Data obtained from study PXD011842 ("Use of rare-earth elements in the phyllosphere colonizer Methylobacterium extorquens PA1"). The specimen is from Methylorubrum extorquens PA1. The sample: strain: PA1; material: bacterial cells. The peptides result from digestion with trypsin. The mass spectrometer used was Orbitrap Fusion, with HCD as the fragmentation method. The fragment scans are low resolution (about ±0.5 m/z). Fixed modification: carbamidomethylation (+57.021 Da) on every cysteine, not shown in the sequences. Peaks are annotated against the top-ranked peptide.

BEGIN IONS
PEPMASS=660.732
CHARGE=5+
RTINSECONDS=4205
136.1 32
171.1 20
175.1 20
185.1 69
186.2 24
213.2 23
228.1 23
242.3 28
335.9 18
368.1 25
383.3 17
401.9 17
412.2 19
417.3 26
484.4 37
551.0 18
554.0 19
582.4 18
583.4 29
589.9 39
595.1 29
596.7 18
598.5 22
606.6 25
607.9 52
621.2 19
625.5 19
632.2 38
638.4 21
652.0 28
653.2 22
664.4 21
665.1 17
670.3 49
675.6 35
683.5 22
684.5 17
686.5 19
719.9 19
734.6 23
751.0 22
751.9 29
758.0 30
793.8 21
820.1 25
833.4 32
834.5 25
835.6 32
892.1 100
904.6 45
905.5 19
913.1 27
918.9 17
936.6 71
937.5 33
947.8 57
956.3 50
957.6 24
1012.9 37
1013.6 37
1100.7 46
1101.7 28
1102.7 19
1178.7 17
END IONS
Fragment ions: 175.1 -> y1, 383.3 -> y3, 484.4 -> y4, 583.4 -> y5, 670.3 -> y6, 335.9 -> y6++, 833.4 -> y7, 417.3 -> y7++, 904.6 -> y8, 1100.7 -> y10, 734.6 -> y13++, 892.1 -> y16++, 595.1 -> y16+++, 956.3 -> y17++, 1012.9 -> y18++, 675.6 -> y18+++, 213.2 -> b2, 936.6 -> b9, 554.0 -> b11++, 185.1 -> a2, 551.0 -> y10++ or y15-H2O+++, 136.1 -> Y immonium, 905.5 -> y8 iso1, 937.5 -> b9 iso1, 1101.7 -> y10 iso1
Leading candidate: VLAAHEEADIGAVLQDAETHEPVAYSVTHAR
Estimated probability: 99%
Also possible: none
Calculated mass: 3298.6218 Da; Organism: Methylorubrum extorquens; Neutral mass: 3298.624 Da; Order not shown by the fragments: V1-L2, A3-D9, I10-G11, A12-V13, D16-E18, T19-E21, P22-V23, H29-A30